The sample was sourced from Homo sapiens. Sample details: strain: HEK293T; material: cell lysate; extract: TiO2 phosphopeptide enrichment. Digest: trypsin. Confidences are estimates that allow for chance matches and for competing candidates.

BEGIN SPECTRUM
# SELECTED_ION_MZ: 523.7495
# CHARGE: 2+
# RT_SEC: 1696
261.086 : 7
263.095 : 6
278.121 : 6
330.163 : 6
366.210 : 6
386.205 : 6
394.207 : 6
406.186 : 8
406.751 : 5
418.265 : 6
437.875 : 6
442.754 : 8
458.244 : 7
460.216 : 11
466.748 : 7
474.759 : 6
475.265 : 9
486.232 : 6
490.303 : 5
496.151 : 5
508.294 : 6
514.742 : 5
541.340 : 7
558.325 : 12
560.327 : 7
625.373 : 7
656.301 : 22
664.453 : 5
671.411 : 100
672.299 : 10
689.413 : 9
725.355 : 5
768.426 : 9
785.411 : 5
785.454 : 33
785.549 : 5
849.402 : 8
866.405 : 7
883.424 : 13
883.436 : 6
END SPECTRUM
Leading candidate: YNLS[Phospho]AGTIK
Chance of being right: 98%
PTMs: phosphorylation on S4 | Formula: C43H72N11O17P | Theoretical neutral mass: 1045.4845 Da | Precursor error: -0.1 ppm | Neutral mass: 1045.484 Da | Order not fixed by the main ion series: N2-L3, S4-A5, G6-K9
Explained peaks:
- y4, 418.265
- y6, 656.301
- y8, 883.424
- y6-H3PO4, 558.325
- y7-H3PO4, 671.411
- y8-H3PO4, 785.454
- y8-NH3, 866.405
- b2-NH3, 261.086
- b4-H3PO4, 460.216
- precursor-H3PO4^2+, 474.759
- precursor-H2O^2+, 514.742